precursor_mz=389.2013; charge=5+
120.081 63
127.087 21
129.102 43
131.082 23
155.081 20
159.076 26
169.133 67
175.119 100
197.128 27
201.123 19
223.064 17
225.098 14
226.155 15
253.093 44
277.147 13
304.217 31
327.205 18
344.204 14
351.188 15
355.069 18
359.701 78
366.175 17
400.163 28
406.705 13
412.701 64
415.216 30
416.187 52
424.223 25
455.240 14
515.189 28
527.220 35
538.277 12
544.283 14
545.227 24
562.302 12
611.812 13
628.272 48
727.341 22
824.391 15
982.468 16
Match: TGPVIDHFDIEGSRDKR 0.90
Elemental formula: C83H132N26O28
Mass error: -0.2 ppm
Intensity explained: 46%
Bonds covered: 7 of 16
Neutral mass: 1940.970 Da
Order not fixed by the main ion series: T1-G2, P3-H7, G12-K16
Assignments:
120.081  imm F
131.082  a2
159.076  b2
175.119  y1
351.188  y6-17(2+)
359.701  y6(2+)
366.175  int. IDH
400.163  int. DHF
415.216  y7-18(2+)
416.187  int. GSRD
424.223  y7(2+)
515.189  int. DHFD
538.277  y9(2+)
562.302  int. PVIDH
611.812  y10(2+)
982.468  b9

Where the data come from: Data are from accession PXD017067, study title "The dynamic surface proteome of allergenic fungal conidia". The sample: organism: Alternaria alternata; material: resting conidia. Cleavage enzyme: trypsin. Spectra were acquired on Q Exactive.